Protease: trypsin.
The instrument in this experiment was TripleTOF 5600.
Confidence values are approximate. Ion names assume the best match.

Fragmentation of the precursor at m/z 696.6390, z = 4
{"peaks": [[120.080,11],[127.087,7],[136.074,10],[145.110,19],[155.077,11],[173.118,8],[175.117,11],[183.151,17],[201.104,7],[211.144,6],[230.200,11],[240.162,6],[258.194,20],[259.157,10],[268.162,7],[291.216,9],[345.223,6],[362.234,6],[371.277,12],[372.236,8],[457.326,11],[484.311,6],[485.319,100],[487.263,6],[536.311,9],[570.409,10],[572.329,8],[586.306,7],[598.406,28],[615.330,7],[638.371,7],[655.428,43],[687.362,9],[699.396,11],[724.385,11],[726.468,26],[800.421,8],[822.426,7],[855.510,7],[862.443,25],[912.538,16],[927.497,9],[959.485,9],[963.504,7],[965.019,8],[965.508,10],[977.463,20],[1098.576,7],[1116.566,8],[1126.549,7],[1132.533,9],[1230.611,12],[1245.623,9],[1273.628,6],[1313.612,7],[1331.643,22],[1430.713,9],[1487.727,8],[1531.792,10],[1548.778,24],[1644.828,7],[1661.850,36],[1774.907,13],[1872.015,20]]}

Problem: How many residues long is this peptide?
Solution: Peptide length = 23 residues.

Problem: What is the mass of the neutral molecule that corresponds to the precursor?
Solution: A neutral mass of 2782.527 Da follows from (m/z − 1.00728) × 4.

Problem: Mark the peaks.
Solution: b3+ 485.319 | b5+ 655.428 | y13+ 1661.850 | b4+ 598.406 | b6+ 726.468 | y6+ 862.443 | y12+ 1548.778 | y10-NH3+ 1331.643 | y7+ 977.463 | b1+ 258.194 | y15+ 1872.015 | intact tag 145.110 | internal-PI-CO 183.151 | b8+ 912.538 | y9-NH3+ 1230.611 | b2+ 371.277 | a1+ 230.200 | F immonium 120.080 | y1+ 175.117 | a3+ 457.326 | y5+ 699.396 | Y immonium 136.074 | a4+ 570.409 | y4+ 536.311 | y15-H2O++ 927.497 | y11-NH3+ 1430.713 | y16++ 965.019 | y8-NH3+ 1116.566 | b7+ 855.510 | y13-H2O++ 822.426 | y13-NH3+ 1644.828 | internal-PI 211.144

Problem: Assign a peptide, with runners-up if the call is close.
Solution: [iTRAQ4plex]-IINLGAEGPILTVTNRDYYFLTR
Probability: 99%
Also possible: none close

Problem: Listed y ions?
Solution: y1, y4, y5, y6, y7, y12, y13, y15 and y16.

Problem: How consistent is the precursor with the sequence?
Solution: Taking 696.6358 as the calculated m/z, the error equals +4.6 ppm.

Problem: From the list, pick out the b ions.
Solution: b1, b2, b3, b4, b5, b6, b7 and b8.